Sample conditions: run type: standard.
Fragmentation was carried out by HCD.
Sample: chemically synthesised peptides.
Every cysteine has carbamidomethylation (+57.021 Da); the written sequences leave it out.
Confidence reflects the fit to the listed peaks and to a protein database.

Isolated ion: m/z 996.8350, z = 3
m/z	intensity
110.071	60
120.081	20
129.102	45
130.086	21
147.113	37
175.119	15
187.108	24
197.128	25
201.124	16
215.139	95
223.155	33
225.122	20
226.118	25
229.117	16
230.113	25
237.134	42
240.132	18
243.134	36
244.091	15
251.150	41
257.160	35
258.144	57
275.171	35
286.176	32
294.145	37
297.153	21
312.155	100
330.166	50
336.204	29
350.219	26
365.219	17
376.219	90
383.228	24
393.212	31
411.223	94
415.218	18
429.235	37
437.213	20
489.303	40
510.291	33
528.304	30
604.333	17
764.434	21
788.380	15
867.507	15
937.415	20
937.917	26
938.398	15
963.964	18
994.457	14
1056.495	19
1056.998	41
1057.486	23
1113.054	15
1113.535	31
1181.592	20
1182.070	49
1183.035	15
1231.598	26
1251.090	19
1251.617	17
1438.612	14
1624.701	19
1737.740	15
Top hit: EISVVVHLADFNSSWRDAMVQDITQK
Confidence: 0.90
Modifications: none | Intensity explained: 69% | Backbone bonds with an ion: 11 of 25 | Measured neutral mass: 2987.483 Da
Annotated peaks:
110.07,imm(H)
120.08,imm(F)
129.10,y1-H2O
130.09,y1-NH3
147.11,y1
187.11,int SV
201.12,int IS
215.14,a2
223.16,int HL-CO
225.12,b2-H2O
229.12,int DI
230.11,int TQ
237.13,int VH
243.13,b2
244.09,int QD
251.15,int HL
257.16,y2-H2O
258.14,y2-NH3
275.17,y2
286.18,int SVV
312.16,b3-H2O
330.17,b3
336.20,int VVH
350.22,int VHL
376.22,y3
411.22,b4-H2O
429.24,b4
437.21,int HLAD
489.30,y4
510.29,b5-H2O
528.30,b5
604.33,y5
764.43,b7
1056.50,y18++
1057.00,y18++ 13C